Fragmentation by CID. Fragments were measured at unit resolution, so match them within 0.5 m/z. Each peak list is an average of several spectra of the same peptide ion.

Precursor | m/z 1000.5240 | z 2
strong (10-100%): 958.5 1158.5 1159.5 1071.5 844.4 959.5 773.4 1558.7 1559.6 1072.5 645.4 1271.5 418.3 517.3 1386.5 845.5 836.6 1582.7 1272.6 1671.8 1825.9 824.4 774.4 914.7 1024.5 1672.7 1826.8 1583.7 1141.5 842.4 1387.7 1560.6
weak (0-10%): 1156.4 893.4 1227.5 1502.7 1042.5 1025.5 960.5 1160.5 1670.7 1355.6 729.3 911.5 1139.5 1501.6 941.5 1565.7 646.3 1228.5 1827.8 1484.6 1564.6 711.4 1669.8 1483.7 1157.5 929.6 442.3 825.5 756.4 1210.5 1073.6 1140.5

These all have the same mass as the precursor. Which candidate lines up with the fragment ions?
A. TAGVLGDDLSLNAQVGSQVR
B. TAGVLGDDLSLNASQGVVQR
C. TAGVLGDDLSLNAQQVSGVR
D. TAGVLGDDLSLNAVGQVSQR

TAGVLGDDLSLNAQQVSGVR, listed as C. Matched b and y ion counts: 23 for A, 21 for B, 28 for C and 21 for D.

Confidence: almost certain
Explained peaks: 418.3 is y4; 517.3 is y5; 645.4 is y6; 773.4 is y7; 844.4 is y8; 958.5 is y9; 1071.5 is y10; 1158.5 is y11; 1271.5 is y12; 1501.6 is y14; 1558.7 is y15; 1671.8 is y16; 836.6 is y16^2; 914.7 is y18^2; 442.3 is b5; 729.3 is b8; 842.4 is b9; 1042.5 is b11; 1156.4 is b12; 1227.5 is b13; 1355.6 is b14; 1582.7 is b16; 1669.8 is b17; 1825.9 is b19; 756.4 is y7-NH3; 1141.5 is y11-NH3; 1484.6 is y14-NH3; 711.4 is b8-H2O; 824.4 is b9-H2O; 1024.5 is b11-H2O; 1139.5 is b12-NH3; 1210.5 is b13-NH3; 1564.6 is b16-H2O; 1565.7 is b16-NH3; 646.3 is y6 iso1; 774.4 is y7 iso1; 825.5 is b9-H2O iso1; 845.5 is y8 iso1; 959.5 is y9 iso1; 1025.5 is b11-H2O iso1; 1072.5 is y10 iso1; 1157.5 is b12 iso1; 1159.5 is y11 iso1; 1228.5 is b13 iso1; 1272.6 is y12 iso1; 1559.6 is y15 iso1; 1583.7 is b16 iso1; 1670.7 is b17 iso1; 1672.7 is y16 iso1; 1826.8 is b19 iso1